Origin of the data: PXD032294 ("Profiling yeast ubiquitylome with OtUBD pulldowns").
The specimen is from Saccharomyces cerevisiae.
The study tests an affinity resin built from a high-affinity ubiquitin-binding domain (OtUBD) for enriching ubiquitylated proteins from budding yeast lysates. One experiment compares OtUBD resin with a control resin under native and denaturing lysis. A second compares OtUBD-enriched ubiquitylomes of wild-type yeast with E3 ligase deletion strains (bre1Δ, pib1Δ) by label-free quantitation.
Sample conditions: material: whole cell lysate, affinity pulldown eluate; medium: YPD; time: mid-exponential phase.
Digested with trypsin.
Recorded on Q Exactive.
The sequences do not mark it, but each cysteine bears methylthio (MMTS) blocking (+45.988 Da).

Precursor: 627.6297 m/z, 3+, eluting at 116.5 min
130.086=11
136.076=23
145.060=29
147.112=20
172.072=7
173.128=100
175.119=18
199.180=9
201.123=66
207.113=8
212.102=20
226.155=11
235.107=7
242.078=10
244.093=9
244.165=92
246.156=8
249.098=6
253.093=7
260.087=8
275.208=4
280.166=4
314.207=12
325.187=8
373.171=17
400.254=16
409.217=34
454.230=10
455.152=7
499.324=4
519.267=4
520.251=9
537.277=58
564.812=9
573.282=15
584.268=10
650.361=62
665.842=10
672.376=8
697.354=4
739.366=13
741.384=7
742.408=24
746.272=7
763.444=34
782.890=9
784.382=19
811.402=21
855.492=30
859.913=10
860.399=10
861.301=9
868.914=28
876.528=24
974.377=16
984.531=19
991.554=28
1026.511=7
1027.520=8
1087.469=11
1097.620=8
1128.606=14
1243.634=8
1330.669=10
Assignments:
175.119	y1
246.156	y2
409.217	y3
537.277	y4
650.361	y5
763.444	y6
876.528	y7
991.554	y8
1128.606	y9
564.812	y9^2
1243.634	y10
1330.669	y11
665.842	y11^2
782.890	y13^2
811.402	y14^2
868.914	y15^2
145.060	b2
260.087	b3
519.267	y4-H2O
520.251	y4-NH3
859.913	y15-H2O^2
860.399	y15-NH3^2
242.078	b3-H2O
207.113	int(SF-CO)
235.107	int(SF)
253.093	int(DH)
455.152	int(SDHD)
136.076	immonium Y
What it could be:
1) GSN(deam)GSFSDHDLLLQYAR [confident, 99%]
Mods: deamidation on N3
Formula: C81H121N23O29
Precursor mass error: -1.5 ppm
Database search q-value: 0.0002
Protein match: Uncharacterized protein TRE1 (TRE1, Q08919)
Protein positions: 137-153
Species: Saccharomyces cerevisiae
Measured neutral mass: 1879.867 Da